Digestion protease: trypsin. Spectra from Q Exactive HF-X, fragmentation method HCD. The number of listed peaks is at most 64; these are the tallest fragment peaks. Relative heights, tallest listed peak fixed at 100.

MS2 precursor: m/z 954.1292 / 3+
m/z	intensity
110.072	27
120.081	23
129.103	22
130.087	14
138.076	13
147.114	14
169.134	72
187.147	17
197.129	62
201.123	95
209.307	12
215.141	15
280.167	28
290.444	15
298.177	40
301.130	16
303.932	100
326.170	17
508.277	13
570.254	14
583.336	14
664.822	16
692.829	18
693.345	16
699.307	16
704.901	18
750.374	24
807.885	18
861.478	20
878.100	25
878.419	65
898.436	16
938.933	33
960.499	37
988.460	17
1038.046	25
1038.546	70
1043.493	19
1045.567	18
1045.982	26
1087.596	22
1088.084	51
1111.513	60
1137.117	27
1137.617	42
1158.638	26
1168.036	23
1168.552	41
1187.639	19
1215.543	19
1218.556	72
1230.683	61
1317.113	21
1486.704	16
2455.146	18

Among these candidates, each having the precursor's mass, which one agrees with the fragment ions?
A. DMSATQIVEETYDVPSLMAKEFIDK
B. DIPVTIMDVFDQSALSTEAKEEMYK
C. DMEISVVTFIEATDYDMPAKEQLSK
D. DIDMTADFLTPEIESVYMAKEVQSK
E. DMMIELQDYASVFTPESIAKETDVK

Pick B, DIPVTIMDVFDQSALSTEAKEEMYK. How many b and y ions match? 2 for A, 15 for B, 1 for C, 1 for D and 1 for E.

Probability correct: 0.99
Fragment assignments:
147.114  y1
570.254  y4
699.307  y5
898.436  y7
1215.543  y10
664.822  y11^2
1486.704  y13
807.885  y14^2
938.933  y16^2
988.460  y17^2
1045.982  y18^2
1111.513  y19^2
1168.036  y20^2
1218.556  y21^2
326.170  b3
129.103  y1-18
130.087  y1-17
508.277  b5-18
201.123  a2
298.177  a3
120.081  Imm-F